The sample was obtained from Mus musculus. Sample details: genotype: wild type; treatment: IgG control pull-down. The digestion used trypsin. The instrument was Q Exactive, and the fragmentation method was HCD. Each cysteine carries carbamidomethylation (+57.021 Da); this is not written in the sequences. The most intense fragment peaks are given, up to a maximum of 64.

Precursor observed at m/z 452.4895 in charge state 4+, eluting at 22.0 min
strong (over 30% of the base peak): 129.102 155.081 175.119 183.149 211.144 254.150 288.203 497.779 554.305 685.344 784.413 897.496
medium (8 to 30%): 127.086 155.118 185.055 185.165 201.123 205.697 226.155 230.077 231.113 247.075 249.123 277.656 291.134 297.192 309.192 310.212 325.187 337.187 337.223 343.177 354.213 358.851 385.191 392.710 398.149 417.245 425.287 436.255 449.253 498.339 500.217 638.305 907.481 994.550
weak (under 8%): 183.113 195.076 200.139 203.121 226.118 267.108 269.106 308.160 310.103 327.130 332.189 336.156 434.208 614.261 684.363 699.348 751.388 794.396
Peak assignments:
m/z 127.086: int PG-CO
m/z 155.081: int PG
m/z 175.119: y1
m/z 183.113: b2-NH3
m/z 183.149: int PL-CO
m/z 200.139: b2
m/z 211.144: int PL
m/z 226.118: int APG
m/z 230.077: int DN
m/z 247.075: int MD
m/z 254.150: int PGV
m/z 267.108: int HQ[Deamidated]
m/z 269.106: int MH
m/z 277.656: y4^2
m/z 288.203: y2
m/z 297.192: b3
m/z 310.212: int PLV
m/z 325.187: int NPL
m/z 327.130: int DNP
m/z 332.189: y8^3
m/z 337.187: b4-NH3
m/z 343.177: y5^2
m/z 354.213: b4
m/z 385.191: int PGVM
m/z 392.710: y6^2
m/z 398.149: int MHQ[Deamidated]
m/z 417.245: y3
m/z 436.255: b5-NH3
m/z 449.253: y7^2
m/z 497.779: y8^2
m/z 500.217: int PGVMD
m/z 554.305: y4
m/z 614.261: int PGVMDN
m/z 685.344: y5
m/z 699.348: b7
m/z 784.413: y6
m/z 897.496: y7
m/z 994.550: y8
Leading candidate: KAPGVMDNPLVMHQ[Deamidated]LR
Assignment confidence: 99%
Mods: deamidation on Q14; Theoretical neutral mass: 1805.9280 Da; Precursor error: +0.5 ppm; Bonds covered: 12 of 15; Source protein: Myosin-6 (Myh6, Q02566); Species: Mus musculus; Residues the ladder does not order: K1-A2, V5-D7